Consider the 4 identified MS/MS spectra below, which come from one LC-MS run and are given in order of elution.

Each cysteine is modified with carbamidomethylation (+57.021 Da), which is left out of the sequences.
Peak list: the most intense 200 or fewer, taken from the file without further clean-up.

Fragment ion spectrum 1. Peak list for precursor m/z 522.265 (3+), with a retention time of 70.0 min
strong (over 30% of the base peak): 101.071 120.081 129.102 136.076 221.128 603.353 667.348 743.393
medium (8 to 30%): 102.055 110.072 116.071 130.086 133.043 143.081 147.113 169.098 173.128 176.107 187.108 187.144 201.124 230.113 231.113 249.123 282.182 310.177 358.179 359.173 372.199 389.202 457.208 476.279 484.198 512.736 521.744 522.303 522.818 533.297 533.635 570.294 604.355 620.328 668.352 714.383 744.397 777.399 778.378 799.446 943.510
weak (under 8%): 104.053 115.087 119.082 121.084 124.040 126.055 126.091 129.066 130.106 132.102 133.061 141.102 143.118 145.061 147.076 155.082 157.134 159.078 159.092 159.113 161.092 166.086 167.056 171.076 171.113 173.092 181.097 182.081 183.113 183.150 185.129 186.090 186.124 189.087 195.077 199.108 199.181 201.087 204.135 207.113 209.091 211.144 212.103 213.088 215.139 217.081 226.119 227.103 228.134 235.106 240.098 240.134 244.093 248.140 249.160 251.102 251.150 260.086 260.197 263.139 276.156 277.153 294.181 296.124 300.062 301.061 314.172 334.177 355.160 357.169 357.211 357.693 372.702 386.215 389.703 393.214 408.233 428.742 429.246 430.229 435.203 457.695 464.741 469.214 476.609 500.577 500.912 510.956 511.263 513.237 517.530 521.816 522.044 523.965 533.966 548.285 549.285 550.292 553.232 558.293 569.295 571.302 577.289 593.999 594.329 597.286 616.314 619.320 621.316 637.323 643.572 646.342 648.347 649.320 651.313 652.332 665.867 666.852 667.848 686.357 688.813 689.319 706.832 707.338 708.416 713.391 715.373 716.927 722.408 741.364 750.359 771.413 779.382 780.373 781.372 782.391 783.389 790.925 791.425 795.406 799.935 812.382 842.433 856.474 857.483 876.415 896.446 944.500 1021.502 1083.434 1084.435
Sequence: KNQCIVISGESGSGK as its M+1 isotope [99%]
Calculated mass: 1562.7723 Da
Explained intensity: 20%
Protein's organism: Homo sapiens
Ion assignments:
- 101.071: immonium Q
- 102.055: immonium E
- 129.102: y1-H2O
- 130.086: y1-NH3
- 130.106: y1-H2O isotope
- 133.043: immonium C(cam)
- 147.113: y1
- 166.086: y4-NH3++
- 186.124: y2-H2O
- 187.108: y2-NH3
- 204.135: y2
- 226.119: b2-NH3
- 372.199: b6++
- 372.702: b6++ isotope
- 428.742: b7++
- 429.246: b7++ isotope
- 637.323: b12++
- 652.332: y13-H2O++
- 743.393: b6
- 744.397: b6 isotope
- 856.474: b7
- 857.483: b7 isotope
- 943.510: b8

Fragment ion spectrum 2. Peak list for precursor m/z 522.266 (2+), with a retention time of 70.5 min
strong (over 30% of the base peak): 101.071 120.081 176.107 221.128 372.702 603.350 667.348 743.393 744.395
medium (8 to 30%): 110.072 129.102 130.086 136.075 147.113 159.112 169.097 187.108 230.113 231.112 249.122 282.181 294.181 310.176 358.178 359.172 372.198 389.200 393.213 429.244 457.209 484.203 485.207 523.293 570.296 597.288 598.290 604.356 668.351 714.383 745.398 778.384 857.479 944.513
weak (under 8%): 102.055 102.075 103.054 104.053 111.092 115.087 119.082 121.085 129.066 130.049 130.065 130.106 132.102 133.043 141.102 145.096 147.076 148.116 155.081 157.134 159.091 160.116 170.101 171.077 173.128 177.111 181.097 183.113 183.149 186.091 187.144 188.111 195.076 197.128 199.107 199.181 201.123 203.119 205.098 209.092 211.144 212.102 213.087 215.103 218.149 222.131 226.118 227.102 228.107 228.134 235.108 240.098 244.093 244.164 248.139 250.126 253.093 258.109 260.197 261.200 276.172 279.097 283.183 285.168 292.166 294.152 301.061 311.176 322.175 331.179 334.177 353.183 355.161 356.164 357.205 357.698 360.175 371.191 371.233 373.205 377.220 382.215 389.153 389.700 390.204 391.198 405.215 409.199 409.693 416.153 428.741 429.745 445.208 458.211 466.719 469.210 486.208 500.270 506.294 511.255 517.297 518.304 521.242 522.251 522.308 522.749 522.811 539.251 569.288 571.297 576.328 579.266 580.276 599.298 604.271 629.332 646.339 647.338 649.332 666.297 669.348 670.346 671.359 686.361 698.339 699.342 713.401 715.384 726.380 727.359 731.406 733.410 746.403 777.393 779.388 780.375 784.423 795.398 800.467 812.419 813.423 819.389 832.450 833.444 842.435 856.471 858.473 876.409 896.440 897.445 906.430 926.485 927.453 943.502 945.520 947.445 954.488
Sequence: FTQPLM[Oxidation]YK [99%]
Calculated mass: 1042.5158 Da
Explained intensity: 39%
Peptide ends: one end was not made by the enzyme
Ion assignments:
- 101.071: immonium Q
- 102.075: immonium Q isotope
- 104.053: immonium M
- 120.081: immonium F
- 121.085: immonium F isotope
- 129.102: y1-H2O
- 130.086: y1-NH3
- 136.075: immonium Y
- 147.113: y1
- 148.116: y1 isotope
- 221.128: a2
- 222.131: a2 isotope
- 231.112: b2-H2O
- 249.122: b2
- 250.126: b2 isotope
- 292.166: y2-H2O
- 310.176: y2
- 311.176: y2 isotope
- 334.177: y5++
- 358.178: int(PLM[Oxidation])
- 359.172: b3-H2O
- 360.175: b3-H2O isotope
- 393.213: y3-CH4SO
- 457.209: y3
- 458.211: y3 isotope
- 506.294: y4-CH4SO
- 521.242: int(PLM[Oxidation]Y)
- 522.251: int(PLM[Oxidation]Y) isotope
- 570.296: y4
- 571.297: y4 isotope
- 603.350: y5-CH4SO
- 604.356: y5-CH4SO isotope
- 667.348: y5
- 668.351: y5 isotope
- 669.348: y5 2nd isotope
- 670.346: y5 3rd isotope
- 731.406: y6-CH4SO
- 778.384: y6-NH3
- 779.388: y6-NH3 isotope
- 795.398: y6
- 832.450: y7-CH4SO

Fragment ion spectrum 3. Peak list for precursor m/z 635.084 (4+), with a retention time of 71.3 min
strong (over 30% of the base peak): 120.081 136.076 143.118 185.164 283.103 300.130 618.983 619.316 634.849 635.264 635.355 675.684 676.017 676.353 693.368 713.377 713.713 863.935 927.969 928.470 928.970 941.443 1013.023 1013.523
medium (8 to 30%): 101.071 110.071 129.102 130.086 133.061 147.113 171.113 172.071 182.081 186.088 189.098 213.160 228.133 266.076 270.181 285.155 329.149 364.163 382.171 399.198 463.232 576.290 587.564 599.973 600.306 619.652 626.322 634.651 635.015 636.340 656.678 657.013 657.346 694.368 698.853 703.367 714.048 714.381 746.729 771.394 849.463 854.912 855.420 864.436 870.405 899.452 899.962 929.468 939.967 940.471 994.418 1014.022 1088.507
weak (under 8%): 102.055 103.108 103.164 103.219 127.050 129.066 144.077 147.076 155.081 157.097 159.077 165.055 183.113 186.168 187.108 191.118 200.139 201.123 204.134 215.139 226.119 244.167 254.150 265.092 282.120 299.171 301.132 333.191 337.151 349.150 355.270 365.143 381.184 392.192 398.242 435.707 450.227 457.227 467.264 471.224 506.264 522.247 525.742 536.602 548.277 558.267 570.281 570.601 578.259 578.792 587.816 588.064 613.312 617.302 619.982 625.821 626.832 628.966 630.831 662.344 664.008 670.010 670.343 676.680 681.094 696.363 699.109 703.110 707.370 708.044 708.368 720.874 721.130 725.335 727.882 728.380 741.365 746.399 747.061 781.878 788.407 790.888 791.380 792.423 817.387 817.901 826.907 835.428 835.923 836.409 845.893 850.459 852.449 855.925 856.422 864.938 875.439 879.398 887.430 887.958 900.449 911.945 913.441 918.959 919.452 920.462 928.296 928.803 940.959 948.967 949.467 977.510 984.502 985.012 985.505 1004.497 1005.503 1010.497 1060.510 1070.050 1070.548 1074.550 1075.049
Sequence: NGQVIGIGAGQQSRIHCTRLAGDK as its M+1 isotope [90%]
Calculated mass: 2535.3088 Da
Explained intensity: 56%
Protein's organism: Homo sapiens
Ion assignments:
- 101.071: immonium Q
- 110.071: immonium H
- 129.066: int(GA)
- 129.102: y1-H2O
- 130.086: y1-NH3
- 143.118: int(IG-CO)
- 144.077: a2
- 147.113: y1
- 171.113: int(IG)
- 172.071: b2
- 185.164: int(VI-CO)
- 186.088: int(GQ)
- 186.168: int(VI-CO) isotope
- 200.139: int(QV-CO)
- 213.160: int(VI)
- 228.133: int(QV)
- 254.150: y7+++
- 270.181: int(VIG)
- 282.120: b3-H2O
- 283.103: b3-NH3
- 285.155: int(GQV)
- 299.171: int(GIGA)
- 300.130: b3
- 301.132: b3 isotope
- 381.184: b4-H2O
- 382.171: b4-NH3
- 399.198: b4
- 576.290: y15+++
- 599.973: y16+++
- 600.306: y16+++ isotope
- 618.983: y17+++
- 619.316: y17+++ isotope
- 619.652: y17+++ 2nd isotope
- 619.982: y17+++ 3rd isotope
- 656.678: y18+++
- 657.013: y18+++ isotope
- 657.346: y18+++ 2nd isotope
- 675.684: y19+++
- 676.017: y19+++ isotope
- 676.353: y19+++ 2nd isotope
- 698.853: y12-NH3++
- 707.370: y12++
- 713.377: y20+++
- 713.713: y20+++ isotope
- 714.048: y20+++ 2nd isotope
- 714.381: y20+++ 3rd isotope
- 746.399: y21+++
- 746.729: y21+++ isotope
- 747.061: y21+++ 2nd isotope
- 771.394: y13++
- 792.423: b9-H2O
- 826.907: y14-NH3++
- 835.428: y14++
- 835.923: y14++ isotope
- 849.463: b10-H2O
- 850.459: b10-H2O isotope
- 863.935: y15++
- 864.436: y15++ isotope
- 864.938: y15++ 2nd isotope
- 899.452: y16++
- 918.959: y17-H2O++
- 919.452: y17-NH3++
- 927.969: y17++
- 928.470: y17++ isotope
- 928.970: y17++ 2nd isotope
- 929.468: y17++ 3rd isotope
- 977.510: b11-H2O
- 984.502: y18++
- 985.012: y18++ isotope
- 985.505: y18++ 2nd isotope
- 1004.497: y19-NH3++
- 1013.023: y19++
- 1013.523: y19++ isotope
- 1014.022: y19++ 2nd isotope

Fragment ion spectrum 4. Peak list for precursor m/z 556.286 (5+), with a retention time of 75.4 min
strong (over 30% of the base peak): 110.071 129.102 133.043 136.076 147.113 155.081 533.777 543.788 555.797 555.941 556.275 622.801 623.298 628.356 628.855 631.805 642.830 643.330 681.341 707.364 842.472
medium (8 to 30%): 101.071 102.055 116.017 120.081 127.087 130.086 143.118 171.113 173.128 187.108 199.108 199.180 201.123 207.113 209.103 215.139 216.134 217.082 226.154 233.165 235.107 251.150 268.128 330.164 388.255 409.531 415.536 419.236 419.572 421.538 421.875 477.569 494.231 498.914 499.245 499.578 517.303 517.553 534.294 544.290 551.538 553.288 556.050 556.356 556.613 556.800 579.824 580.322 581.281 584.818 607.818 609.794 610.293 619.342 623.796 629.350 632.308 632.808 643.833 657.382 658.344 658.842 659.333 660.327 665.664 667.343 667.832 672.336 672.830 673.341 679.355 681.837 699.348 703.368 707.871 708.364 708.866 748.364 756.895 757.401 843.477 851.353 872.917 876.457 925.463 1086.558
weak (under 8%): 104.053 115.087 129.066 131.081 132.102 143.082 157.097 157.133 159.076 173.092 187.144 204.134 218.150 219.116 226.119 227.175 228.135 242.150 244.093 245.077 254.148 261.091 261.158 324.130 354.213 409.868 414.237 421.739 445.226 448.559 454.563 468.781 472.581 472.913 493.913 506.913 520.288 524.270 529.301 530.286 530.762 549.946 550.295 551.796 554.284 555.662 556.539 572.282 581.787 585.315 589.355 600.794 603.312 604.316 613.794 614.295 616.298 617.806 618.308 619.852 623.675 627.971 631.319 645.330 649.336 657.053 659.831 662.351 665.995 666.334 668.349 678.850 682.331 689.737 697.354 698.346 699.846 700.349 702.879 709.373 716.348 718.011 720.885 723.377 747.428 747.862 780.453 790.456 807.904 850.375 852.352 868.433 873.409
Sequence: HADGLCHRLTTVCPTSKPQTQGLAK as its M+1 isotope [99%]
Calculated mass: 2775.3909 Da
Explained intensity: 33%
Protein's organism: Homo sapiens
Ion assignments:
- 101.071: immonium Q
- 110.071: immonium H
- 129.102: y1-H2O
- 130.086: y1-NH3
- 133.043: immonium C(cam)
- 147.113: y1
- 201.123: y2-NH3
- 209.103: b2
- 218.150: y2
- 242.150: int(GLA)
- 244.093: int(ADG)
- 324.130: b3
- 354.213: int(KPQ)
- 388.255: y4
- 414.237: int(PTSK)
- 419.236: y12+++
- 419.572: y12+++ isotope
- 421.538: b11+++
- 421.739: y8++
- 421.875: b11+++ isotope
- 454.563: b12+++
- 472.581: y13+++
- 472.913: y13+++ isotope
- 494.231: b5
- 520.288: y10-H2O++
- 529.301: y10++
- 530.762: b9++
- 572.282: b10-H2O++
- 579.824: y11++
- 580.322: y11++ isotope
- 581.281: b10++
- 581.787: b10++ isotope
- 619.342: y12-H2O++
- 622.801: b11-H2O++
- 623.298: b11-H2O++ isotope
- 623.796: b11-H2O++ 2nd isotope
- 628.356: y12++
- 628.855: y12++ isotope
- 631.805: b11++
- 632.308: b11++ isotope
- 632.808: b11++ 2nd isotope
- 672.336: b12-H2O++
- 681.341: b12++
- 681.837: b12++ isotope
- 842.472: y8
- 843.477: y8 isotope

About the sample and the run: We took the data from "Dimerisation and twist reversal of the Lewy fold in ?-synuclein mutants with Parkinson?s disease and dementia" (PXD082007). Organism(s): Homo sapiens. Sarkosyl-insoluble pellets dissolved in hexafluoroisopropanol, dried, reduced/alkylated in urea, digested with Lys-C then trypsin, desalted on C18/Poros R3 stage tips; label-free LC-MS/MS on Q Exactive Plus Orbitrap. Protein cleavage by trypsin. Note that fragmentation was by HCD.